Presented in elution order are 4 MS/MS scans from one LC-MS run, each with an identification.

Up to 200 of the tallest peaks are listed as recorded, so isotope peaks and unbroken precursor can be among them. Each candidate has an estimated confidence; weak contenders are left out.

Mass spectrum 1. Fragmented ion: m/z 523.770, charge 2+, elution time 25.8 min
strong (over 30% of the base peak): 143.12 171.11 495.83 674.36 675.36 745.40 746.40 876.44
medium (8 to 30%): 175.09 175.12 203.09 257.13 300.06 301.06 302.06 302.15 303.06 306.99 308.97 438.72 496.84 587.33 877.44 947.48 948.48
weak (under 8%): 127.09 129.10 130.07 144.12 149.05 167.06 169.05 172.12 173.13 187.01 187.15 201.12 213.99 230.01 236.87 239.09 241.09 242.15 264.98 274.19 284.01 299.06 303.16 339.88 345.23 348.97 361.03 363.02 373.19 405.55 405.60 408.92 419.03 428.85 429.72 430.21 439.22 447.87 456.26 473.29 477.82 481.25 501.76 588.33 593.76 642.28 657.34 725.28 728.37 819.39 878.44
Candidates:
1) VAMASNQAVR	0.90
Peak identities: y(7) (745.40) | y(8) (876.44) | y(6) (674.36) | b(2) (171.11) | y(7) isotope (746.40) | a(2) (143.12) | y(6) isotope (675.36) | y(8) isotope (877.44) | y(9) (947.48) | int. AM-CO (175.09) | int. AM (203.09) | y(1) (175.12) | y(5) (587.33) | y(9) isotope (948.48) | b(3) (302.15) | y(8)²⁺ (438.72) | y(3) (345.23) | y(8) 2nd isotope (878.44) | y(8)-H2O²⁺ (429.72) | y(7)-NH3 (728.37) | y(4) (473.29) | y(2) (274.19) | y(8)-NH3²⁺ (430.21) | b(2) isotope (172.12) | y(8)²⁺ isotope (439.22) | y(6)-NH3 (657.34) | y(5) isotope (588.33) | b(4) (373.19) | b(3) isotope (303.16) | a(2) isotope (144.12) | y(4)-NH3 (456.26)

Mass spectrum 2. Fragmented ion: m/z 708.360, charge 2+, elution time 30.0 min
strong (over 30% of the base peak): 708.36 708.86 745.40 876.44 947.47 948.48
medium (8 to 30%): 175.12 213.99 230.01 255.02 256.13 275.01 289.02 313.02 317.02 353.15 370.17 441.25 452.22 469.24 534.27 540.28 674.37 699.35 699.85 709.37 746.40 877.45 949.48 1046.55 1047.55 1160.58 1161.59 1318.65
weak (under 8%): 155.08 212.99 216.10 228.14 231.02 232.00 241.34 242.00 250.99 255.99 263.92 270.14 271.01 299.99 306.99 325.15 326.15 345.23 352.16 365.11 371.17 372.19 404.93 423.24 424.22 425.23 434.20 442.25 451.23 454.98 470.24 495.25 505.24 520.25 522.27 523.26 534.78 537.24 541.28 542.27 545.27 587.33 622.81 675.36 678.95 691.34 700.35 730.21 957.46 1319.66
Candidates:
1) PGTNVAMASNQAVR	0.99
Peak identities: y(9) (947.47) | y(9) isotope (948.48) | precursor²⁺ (708.36) | y(8) (876.44) | precursor²⁺ isotope (708.86) | y(7) (745.40) | b(4) (370.17) | b(5) (469.24) | y(8) isotope (877.45) | y(6) (674.37) | precursor²⁺ 2nd isotope (709.37) | precursor-H2O²⁺ isotope (699.85) | y(10) (1046.55) | y(11) (1160.58) | precursor-H2O²⁺ (699.35) | y(13) (1318.65) | b(4)-NH3 (353.15) | b(5)-NH3 (452.22) | y(7) isotope (746.40) | b(3) (256.13) | b(6) (540.28) | y(1) (175.12) | y(11) isotope (1161.59) | y(10) isotope (1047.55) | b(2) (155.08) | y(6) isotope (675.36) | precursor-H2O²⁺ 2nd isotope (700.35) | int. TN (216.10) | y(13) isotope (1319.66) | b(6) isotope (541.28) | b(6)-H2O (522.27) | b(5) isotope (470.24) | b(4) isotope (371.17) | y(5) (587.33) | b(5)-H2O (451.23) | y(3) (345.23) | b(4)-H2O (352.16) | y(12)-NH3²⁺ (622.81) | int. GTNV (372.19) | a(3) (228.14)

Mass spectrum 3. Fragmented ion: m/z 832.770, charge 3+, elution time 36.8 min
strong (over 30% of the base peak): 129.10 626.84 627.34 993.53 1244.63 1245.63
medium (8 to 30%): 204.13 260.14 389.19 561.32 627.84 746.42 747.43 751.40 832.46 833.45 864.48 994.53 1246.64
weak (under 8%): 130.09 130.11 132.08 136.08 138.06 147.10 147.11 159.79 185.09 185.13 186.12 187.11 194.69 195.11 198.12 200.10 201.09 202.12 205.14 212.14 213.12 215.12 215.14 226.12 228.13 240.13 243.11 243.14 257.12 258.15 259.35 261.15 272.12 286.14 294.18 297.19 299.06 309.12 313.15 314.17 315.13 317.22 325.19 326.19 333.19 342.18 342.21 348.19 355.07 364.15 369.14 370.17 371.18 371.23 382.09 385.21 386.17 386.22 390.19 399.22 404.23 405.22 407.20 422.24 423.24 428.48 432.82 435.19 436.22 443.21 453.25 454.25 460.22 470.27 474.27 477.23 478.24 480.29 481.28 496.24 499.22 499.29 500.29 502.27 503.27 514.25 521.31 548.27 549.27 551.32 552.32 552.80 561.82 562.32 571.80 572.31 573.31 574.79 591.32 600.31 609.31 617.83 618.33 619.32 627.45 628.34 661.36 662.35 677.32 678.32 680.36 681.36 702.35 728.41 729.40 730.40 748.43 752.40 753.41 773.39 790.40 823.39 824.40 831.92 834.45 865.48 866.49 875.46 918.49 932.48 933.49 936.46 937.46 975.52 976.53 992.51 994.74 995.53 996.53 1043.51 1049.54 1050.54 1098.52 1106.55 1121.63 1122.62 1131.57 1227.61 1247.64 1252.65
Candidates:
1) [+43.0058]-PEEVSSMVLTKMKEIAEAYLGK	0.90
Peak identities: y(11)²⁺ (626.84) | b(11) (1244.63) | y(11)²⁺ isotope (627.34) | b(11) isotope (1245.63) | y(1)-H2O (129.10) | y(9) (993.53) | y(11)²⁺ 2nd isotope (627.84) | y(7) (751.40) | b(11) 2nd isotope (1246.64) | y(9) isotope (994.53) | y(8) (864.48) | int. KM (260.14) | int. MKE (389.19) | y(10)²⁺ (561.32) | y(2) (204.13) | y(8) isotope (865.48) | y(7) isotope (752.40) | y(6) (680.36) | y(3) (317.22) | y(5) (551.32) | y(10)²⁺ isotope (561.82) | int. MKEI (502.27) | y(11)²⁺ 3rd isotope (628.34) | y(4) (480.29) | y(10) (1121.63) | y(9) 2nd isotope (995.53) | int. MKE-H2O (371.18) | b(11) 3rd isotope (1247.64) | y(1) (147.11) | y(9)-H2O (975.52) | int. MKE isotope (390.19) | y(11)-H2O²⁺ isotope (618.33) | y(10) isotope (1122.62) | y(11)-H2O²⁺ (617.83) | int. AYLG (405.22) | int. KM isotope (261.15) | y(1)-H2O isotope (130.11) | b(11)-NH3 (1227.61) | int. LTKM (474.27) | y(6) isotope (681.36) | y(10)²⁺ 2nd isotope (562.32) | int. AEA (272.12) | y(10)-NH3²⁺ (552.80) | int. EIA (314.17) | y(9) 3rd isotope (996.53) | y(1)-NH3 (130.09) | int. KE-H2O (240.13) | int. MKEI isotope (503.27) | int. AEAY (435.19) | int. AE (201.09) | Y immonium (136.08) | y(6)-H2O (662.35) | b(10)-H2O (1098.52) | int. EAY (364.15) | y(7) 2nd isotope (753.41) | y(11) (1252.65) | y(9)-H2O isotope (976.53) | int. EIAE (443.21) | y(8) 2nd isotope (866.49) | y(2)-H2O (186.12) | int. AYL (348.19) | y(2) isotope (205.14) | int. EAYL (477.23) | int. IAEA (385.21) | int. EI (243.14) | int. LT (215.14) | int. KE (258.15) | int. IA (185.13) | y(2)-NH3 (187.11)

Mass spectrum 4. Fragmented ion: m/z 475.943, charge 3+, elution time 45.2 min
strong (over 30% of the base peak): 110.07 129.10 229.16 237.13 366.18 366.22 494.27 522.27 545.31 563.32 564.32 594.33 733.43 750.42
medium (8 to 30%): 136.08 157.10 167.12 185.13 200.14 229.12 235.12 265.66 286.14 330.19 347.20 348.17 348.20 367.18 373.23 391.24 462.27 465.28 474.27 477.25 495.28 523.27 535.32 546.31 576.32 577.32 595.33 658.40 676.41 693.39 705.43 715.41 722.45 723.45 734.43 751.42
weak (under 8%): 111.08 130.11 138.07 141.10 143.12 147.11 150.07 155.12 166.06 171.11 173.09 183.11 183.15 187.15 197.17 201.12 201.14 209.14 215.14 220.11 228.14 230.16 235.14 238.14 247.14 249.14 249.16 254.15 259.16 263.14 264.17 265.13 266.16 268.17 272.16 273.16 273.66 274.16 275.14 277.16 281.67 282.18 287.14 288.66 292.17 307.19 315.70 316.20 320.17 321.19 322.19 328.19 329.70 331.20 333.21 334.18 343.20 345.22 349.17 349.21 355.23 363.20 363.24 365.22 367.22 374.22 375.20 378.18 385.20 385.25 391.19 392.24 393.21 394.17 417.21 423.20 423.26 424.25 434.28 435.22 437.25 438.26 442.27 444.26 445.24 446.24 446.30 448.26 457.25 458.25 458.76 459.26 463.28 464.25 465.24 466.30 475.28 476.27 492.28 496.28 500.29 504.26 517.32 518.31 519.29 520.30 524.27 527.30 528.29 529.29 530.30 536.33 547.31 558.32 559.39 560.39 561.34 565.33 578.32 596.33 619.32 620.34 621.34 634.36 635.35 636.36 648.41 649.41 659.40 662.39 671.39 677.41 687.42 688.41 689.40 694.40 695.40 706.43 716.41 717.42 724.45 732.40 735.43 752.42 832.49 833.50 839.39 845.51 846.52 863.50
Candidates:
1) KYVATLGVEVHPL	0.99
Peak identities: b(5) (563.32) | y(5) (594.33) | b(5)-H2O (545.31) | int. EVH (366.18) | y(7) (750.42) | y(2) (229.16) | int. GV-CO (129.10) | b(7) (733.43) | H immonium (110.07) | int. VH (237.13) | y(3) (366.22) | b(5) isotope (564.32) | y(5)-H2O (576.32) | int. EVH-H2O (348.17) | y(5) isotope (595.33) | y(7) isotope (751.42) | b(5)-H2O isotope (546.31) | y(3)-H2O (348.20) | b(4) (462.27) | b(7) isotope (734.43) | y(6) (693.39) | int. GV (157.10) | y(4) (465.28) | b(7)-H2O (715.41) | int. EVH isotope (367.18) | b(3) (391.24) | b(6)-NH3²⁺ (330.19) | a(5) (535.32) | int. HP (235.12) | y(5)-H2O isotope (577.32) | int. GVE (286.14) | Y immonium (136.08) | y(6)²⁺ (347.20) | b(3)-H2O (373.23) | b(6)-H2O (658.40) | a(7) (705.43) | b(7)-H2O isotope (716.41) | y(3) isotope (367.22) | b(5)-H2O²⁺ (273.16) | y(6) isotope (694.40) | y(7) 2nd isotope (752.42) | y(2) isotope (230.16) | b(5)-H2O 2nd isotope (547.31) | b(6)-H2O²⁺ (329.70) | y(5) 2nd isotope (596.33) | b(8) (832.49) | y(5)-H2O²⁺ (288.66) | int. YV-CO (235.14) | int. YV (263.14) | b(7) 2nd isotope (735.43) | b(5) 2nd isotope (565.33) | int. VAT (272.16) | int. YVAT (435.22) | int. TL-CO (187.15) | a(2) (264.17) | b(4) isotope (463.28) | b(2) (292.17) | y(8) (863.50) | int. EVH-H2O isotope (349.17) | y(3)-H2O isotope (349.21) | int. VH-CO (209.14) | a(4) (434.28) | int. VAT-H2O (254.15) | int. ATLG (343.20) | int. VA (171.11) | int. YVA (334.18) | y(7)-H2O (732.40) | int. VH isotope (238.14) | b(5)-H2O²⁺ isotope (273.66) | a(7) isotope (706.43) | b(4)-NH3 (445.24) | a(5) isotope (536.33) | int. GV-CO isotope (130.11) | int. GVE isotope (287.14) | b(6)-H2O isotope (659.40) | y(6) 2nd isotope (695.40) | b(8) isotope (833.50) | b(2)-H2O (274.16) | b(4)-H2O (444.26) | y(5)-H2O 2nd isotope (578.32) | b(7)-H2O 2nd isotope (717.42) | b(2)-NH3 (275.14) | int. AT (173.09) | H immonium isotope (111.08) | int. TL (215.14) | int. VA-CO (143.12) | a(3) (363.24) | int. VEV (328.19)

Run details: The biological source of the sample is Homo sapiens. Spectra were acquired by HCD fragmentation.